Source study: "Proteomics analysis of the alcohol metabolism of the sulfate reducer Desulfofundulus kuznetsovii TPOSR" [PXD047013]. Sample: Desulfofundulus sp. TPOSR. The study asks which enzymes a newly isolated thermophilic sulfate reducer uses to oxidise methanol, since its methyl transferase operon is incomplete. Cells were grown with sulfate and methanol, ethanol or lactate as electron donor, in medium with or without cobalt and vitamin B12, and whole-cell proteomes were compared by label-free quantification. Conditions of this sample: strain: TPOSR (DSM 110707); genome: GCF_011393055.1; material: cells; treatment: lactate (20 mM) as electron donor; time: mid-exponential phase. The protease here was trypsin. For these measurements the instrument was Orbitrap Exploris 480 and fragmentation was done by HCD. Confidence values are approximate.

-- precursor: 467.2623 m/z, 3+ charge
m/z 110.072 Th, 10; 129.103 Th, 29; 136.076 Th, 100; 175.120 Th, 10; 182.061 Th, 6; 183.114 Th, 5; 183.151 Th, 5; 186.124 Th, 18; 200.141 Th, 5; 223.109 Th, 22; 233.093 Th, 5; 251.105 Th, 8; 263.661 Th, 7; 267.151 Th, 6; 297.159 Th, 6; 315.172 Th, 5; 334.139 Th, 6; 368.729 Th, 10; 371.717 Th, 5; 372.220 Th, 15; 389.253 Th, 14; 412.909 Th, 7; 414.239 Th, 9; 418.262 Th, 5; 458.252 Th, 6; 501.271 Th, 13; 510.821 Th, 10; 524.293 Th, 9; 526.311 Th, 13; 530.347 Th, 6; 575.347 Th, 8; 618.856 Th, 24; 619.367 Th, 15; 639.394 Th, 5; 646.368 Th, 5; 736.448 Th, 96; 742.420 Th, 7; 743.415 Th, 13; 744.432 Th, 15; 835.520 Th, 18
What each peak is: 110.072 [Imm-H], 136.076 [Imm-Y], 175.120 [y1], 186.124 [y3-H2O 2+], 223.109 [a2], 233.093 [b2-H2O], 251.105 [b2], 263.661 [y4 2+], 368.729 [y6 2+], 389.253 [y3], 412.909 [y11 3+], 414.239 [internal EGKV], 418.262 [y7 2+], 510.821 [y9 2+], 526.311 [y4], 575.347 [y10 2+], 618.856 [y11 2+], 639.394 [y5], 736.448 [y6], 835.520 [y7]
Likeliest peptide: YSEGKVPLHTLR (confidence 0.99)
Monoisotopic mass: 1398.7619 Da
Precursor mass error: +2.2 ppm
Bond coverage: 9 of 11
Observed mass: 1398.765 Da
Termini: one end was not made by the enzyme